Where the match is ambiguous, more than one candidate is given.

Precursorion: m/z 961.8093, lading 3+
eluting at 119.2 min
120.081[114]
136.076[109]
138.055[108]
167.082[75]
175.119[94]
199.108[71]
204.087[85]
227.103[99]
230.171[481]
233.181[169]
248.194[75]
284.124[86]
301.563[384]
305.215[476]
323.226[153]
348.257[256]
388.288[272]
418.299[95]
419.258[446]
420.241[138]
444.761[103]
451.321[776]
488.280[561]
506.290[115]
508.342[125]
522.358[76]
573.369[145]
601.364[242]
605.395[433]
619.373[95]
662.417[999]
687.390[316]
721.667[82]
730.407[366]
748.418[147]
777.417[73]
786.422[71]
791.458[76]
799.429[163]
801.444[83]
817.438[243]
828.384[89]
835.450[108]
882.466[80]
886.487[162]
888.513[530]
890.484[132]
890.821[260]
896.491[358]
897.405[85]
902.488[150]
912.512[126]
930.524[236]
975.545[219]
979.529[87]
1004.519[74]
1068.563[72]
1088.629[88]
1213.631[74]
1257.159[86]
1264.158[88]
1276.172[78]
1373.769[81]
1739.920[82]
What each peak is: int. PE-CO 199.108 | int. PE 227.103 | int. PEG 284.124 | intact tag 305.215 | b1 419.258 | y6 2+ 444.761 | y1 451.321 | y7 2+ 488.280 | b2 506.290 | y2 508.342 | b3-H2O 601.364 | y3 605.395 | b3 619.373 | y4 662.417 | y10 2+ 687.390 | b4-H2O 730.407 | b4 748.418 | y5 791.458 | y12 2+ 801.444 | b5-H2O 817.438 | b5 835.450 | y6 888.513 | b6-H2O 930.524 | y7 975.545 | y8 1088.629 | y10 1373.769
Suggested sequence: [TMTpro]-NSLESIS[Phospho]S[Phospho]IDRELSPEGPGK[TMTpro] (confidence 0.25) / [TMTpro]-NSLES[Phospho]ISS[Phospho]IDRELSPEGPGK[TMTpro] (confidence 0.25) / [TMTpro]-NSLES[Phospho]IS[Phospho]SIDRELSPEGPGK[TMTpro] (confidence 0.20) / [TMTpro]-NS[Phospho]LESISS[Phospho]IDRELSPEGPGK[TMTpro] (confidence 0.10)
These differ only in where the modification sits.
Source protein: Protein scribble homolog (Scrib, Q80U72) | Position in protein: 1205-1224 | Protein's organism: Mus musculus | Precursor neutral mass: 2882.406 Da

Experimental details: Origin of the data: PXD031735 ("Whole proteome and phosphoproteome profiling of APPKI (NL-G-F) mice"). The sample analysed here came from Mus musculus. Sample conditions: material: brain. The protease used was trypsin. The instrument in this experiment was Q Exactive HF; ions were fragmented by HCD.